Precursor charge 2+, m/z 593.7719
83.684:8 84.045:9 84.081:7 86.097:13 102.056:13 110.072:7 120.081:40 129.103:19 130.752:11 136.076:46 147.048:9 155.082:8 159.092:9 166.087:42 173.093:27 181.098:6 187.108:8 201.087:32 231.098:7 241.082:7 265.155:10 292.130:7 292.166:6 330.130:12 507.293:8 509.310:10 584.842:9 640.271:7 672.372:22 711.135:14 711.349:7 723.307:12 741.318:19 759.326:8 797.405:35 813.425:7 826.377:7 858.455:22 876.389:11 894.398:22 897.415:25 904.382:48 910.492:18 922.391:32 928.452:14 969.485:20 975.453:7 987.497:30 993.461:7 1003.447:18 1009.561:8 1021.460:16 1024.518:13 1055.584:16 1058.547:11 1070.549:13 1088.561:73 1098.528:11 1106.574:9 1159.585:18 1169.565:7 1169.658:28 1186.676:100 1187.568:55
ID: EEDQRTYVF
Match confidence: confident
Explained intensity: 31%
Backbone bonds with an ion: 5 of 8
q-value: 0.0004
Protein's organism: Homo sapiens
Observed mass: 1185.529 Da
Residues the ladder does not order: Q4-T6
Marked peaks:
84.045  imm E-H2O
102.056  a1
120.081  imm F
136.076  imm Y
166.087  y1
231.098  a2
241.082  b2-H2O
265.155  y2
640.271  b5-H2O
741.318  b6-H2O
759.326  b6
813.425  y6
894.398  a7
904.382  b7-H2O
922.391  b7
928.452  y7
993.461  a8
1003.447  b8-H2O
1021.460  b8

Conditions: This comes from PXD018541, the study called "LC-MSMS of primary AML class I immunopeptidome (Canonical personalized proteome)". Organism: Homo sapiens. Undigested sample; no protease applied. Instrument for these spectra: Q Exactive HF.